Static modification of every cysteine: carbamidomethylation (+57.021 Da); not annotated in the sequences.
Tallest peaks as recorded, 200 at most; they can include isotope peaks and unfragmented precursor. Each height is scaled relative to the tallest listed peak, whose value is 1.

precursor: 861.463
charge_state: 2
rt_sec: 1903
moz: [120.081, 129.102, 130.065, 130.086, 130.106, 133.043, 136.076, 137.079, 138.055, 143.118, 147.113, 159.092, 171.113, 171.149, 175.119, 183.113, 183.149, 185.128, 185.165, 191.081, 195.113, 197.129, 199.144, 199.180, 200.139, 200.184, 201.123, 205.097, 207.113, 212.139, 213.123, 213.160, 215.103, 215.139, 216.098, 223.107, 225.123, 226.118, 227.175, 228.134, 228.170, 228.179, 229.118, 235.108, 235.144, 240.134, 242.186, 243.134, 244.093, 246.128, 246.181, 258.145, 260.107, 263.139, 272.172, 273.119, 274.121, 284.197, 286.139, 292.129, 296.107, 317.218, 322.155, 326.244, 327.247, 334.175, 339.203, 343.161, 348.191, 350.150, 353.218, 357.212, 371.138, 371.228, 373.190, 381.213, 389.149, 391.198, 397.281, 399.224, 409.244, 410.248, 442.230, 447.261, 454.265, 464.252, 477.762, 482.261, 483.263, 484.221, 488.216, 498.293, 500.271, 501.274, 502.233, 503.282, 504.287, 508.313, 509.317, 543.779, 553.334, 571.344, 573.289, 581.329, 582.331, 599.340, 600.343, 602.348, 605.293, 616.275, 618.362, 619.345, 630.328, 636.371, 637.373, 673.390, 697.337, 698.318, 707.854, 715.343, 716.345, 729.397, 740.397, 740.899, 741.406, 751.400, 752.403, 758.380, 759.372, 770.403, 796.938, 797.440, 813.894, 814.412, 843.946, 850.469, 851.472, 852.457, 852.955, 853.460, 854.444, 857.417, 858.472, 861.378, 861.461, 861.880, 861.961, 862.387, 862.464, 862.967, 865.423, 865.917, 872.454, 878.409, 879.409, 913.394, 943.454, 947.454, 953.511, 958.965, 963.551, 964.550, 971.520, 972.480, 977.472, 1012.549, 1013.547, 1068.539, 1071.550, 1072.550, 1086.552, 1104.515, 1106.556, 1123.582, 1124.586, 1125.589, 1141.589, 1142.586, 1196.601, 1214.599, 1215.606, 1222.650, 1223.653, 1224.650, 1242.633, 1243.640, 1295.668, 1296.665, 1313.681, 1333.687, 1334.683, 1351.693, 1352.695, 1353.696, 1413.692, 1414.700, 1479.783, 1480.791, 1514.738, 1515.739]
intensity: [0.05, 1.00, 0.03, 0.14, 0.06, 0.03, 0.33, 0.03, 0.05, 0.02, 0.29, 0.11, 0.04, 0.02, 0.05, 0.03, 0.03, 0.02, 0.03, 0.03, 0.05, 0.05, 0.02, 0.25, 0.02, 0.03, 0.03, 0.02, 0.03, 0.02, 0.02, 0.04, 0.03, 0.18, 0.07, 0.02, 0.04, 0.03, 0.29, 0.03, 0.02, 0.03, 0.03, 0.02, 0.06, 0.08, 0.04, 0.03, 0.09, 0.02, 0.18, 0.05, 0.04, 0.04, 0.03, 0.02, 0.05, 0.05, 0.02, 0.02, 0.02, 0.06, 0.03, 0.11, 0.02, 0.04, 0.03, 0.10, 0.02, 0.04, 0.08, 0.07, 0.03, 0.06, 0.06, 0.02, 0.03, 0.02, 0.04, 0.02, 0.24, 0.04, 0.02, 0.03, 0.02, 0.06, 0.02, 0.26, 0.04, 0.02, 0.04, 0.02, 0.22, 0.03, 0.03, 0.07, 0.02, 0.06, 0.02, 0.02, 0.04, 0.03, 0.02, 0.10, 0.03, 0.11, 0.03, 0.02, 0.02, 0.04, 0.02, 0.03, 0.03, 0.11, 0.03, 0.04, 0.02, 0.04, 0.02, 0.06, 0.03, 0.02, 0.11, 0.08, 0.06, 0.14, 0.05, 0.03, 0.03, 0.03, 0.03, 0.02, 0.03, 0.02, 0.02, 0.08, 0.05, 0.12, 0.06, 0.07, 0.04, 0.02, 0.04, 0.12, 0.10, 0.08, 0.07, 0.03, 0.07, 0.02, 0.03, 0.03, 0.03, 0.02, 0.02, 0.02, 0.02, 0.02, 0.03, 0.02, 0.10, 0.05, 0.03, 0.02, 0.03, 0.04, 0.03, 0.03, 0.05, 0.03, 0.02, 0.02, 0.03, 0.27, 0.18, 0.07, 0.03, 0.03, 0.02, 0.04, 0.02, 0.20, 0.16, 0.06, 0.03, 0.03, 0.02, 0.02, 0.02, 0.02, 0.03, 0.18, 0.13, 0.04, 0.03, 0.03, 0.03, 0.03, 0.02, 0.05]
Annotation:
m/z 147.113: y(1) +K
m/z 246.181: y(2) +V
m/z 409.244: y(3) +Y
m/z 508.313: y(4) +V
m/z 636.371: y(5) +Q
m/z 751.400: y(6) +D
m/z 850.469: y(7) +V
m/z 963.551: y(8) +L
m/z 1123.582: y(9) +C
m/z 1222.650: y(10) +V
m/z 1351.693: y(11) +E
m/z 1479.783: y(12) +K
m/z 740.397: y(12) 2+
m/z 796.938: y(13) 2+ +L
m/z 243.134: b(2) +EL
m/z 371.228: b(3) +K
m/z 500.271: b(4) +E
m/z 599.340: b(5) +V
m/z 759.372: b(6) +C
m/z 872.454: b(7) +L
m/z 971.520: b(8) +V
m/z 1086.552: b(9) +D
m/z 543.779: b(9) 2+
m/z 1214.599: b(10) +Q
m/z 1313.681: b(11) +V
m/z 129.102: y(1)-H2O
m/z 130.086: y(1)-NH3
m/z 228.170: y(2)-H2O
m/z 619.345: y(5)-NH3
m/z 1106.556: y(9)-NH3
m/z 1333.687: y(11)-H2O
m/z 225.123: b(2)-H2O
m/z 353.218: b(3)-H2O
m/z 482.261: b(4)-H2O
m/z 581.329: b(5)-H2O
m/z 854.444: b(7)-H2O
m/z 953.511: b(8)-H2O
m/z 1068.539: b(9)-H2O
m/z 1196.601: b(10)-H2O
m/z 1295.668: b(11)-H2O
m/z 215.139: a(2)
m/z 571.344: a(5)
m/z 852.457: precursor-H2O 2+
m/z 861.461: precursor 2+
m/z 185.165: int. LV-CO
m/z 200.139: int. QV-CO
m/z 201.123: int. EV-CO
m/z 213.160: int. LV
m/z 215.103: int. VD
m/z 216.098: int. DQ-CO
m/z 228.134: int. QV
m/z 229.118: int. EV
m/z 235.144: int. VY-CO
m/z 240.134: int. KE-H2O
m/z 242.186: int. LK
m/z 244.093: int. DQ
m/z 246.128: int. CL-CO
m/z 258.145: int. KE
m/z 260.107: int. VC
m/z 263.139: int. VY
m/z 274.121: int. CL
m/z 339.203: int. KEV-H2O
m/z 343.161: int. VDQ
m/z 357.212: int. KEV
m/z 371.138: int. EVC-H2O
m/z 373.190: int. VCL
m/z 389.149: int. EVC
m/z 391.198: int. QVY
m/z 442.230: int. VDQV
m/z 488.216: int. CLVD
m/z 502.233: int. EVCL
m/z 133.043: immonium C(cam)
m/z 136.076: immonium Y
m/z 130.106: y(1)-H2O M+1
m/z 137.079: immonium Y M+1
m/z 410.248: y(3) M+1
m/z 483.263: b(4)-H2O M+1
m/z 501.274: b(4) M+1
m/z 509.317: y(4) M+1
m/z 582.331: b(5)-H2O M+1
m/z 600.343: b(5) M+1
m/z 637.373: y(5) M+1
m/z 740.899: y(12) 2+ M+1
m/z 741.406: y(12) 2+ M+2
m/z 752.403: y(6) M+1
m/z 797.440: y(13) 2+ M+1
m/z 851.472: y(7) M+1
m/z 852.955: precursor-H2O 2+ M+1
m/z 853.460: precursor-H2O 2+ M+2
m/z 861.961: precursor 2+ M+1
m/z 862.464: precursor 2+ M+2
m/z 862.967: precursor 2+ M+3
m/z 964.550: y(8) M+1
m/z 1124.586: y(9) M+1
m/z 1125.589: y(9) M+2
m/z 1215.606: b(10) M+1
m/z 1223.653: y(10) M+1
m/z 1224.650: y(10) M+2
m/z 1296.665: b(11)-H2O M+1
m/z 1334.683: y(11)-H2O M+1
m/z 1352.695: y(11) M+1
m/z 1353.696: y(11) M+2
m/z 1480.791: y(12) M+1
Putative peptide: ELKEVCLVDQVYVK, probability 0.99
Modifications: only the fixed ones
Molecular formula: C77H128N18O24S
Monoisotopic mass: 1720.9070 Da
Bond coverage: 13 of 13
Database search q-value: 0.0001
Protein match: Elongation factor Ts (tsf, C7GBS4)
Location: 244-257
Measured neutral mass: 1720.911 Da
Order taken from the database: none

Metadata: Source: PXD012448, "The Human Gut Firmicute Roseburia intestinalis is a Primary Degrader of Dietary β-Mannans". Taxonomy: Roseburia intestinalis L1-82. Sample details: strain: L1-82; genome: PRJNA30005; medium: YCFA with 0.5% glucose; time: mid-exponential phase. The protein sample was treated with trypsin for digestion. Fragment spectra were generated by HCD and measured on Q Exactive.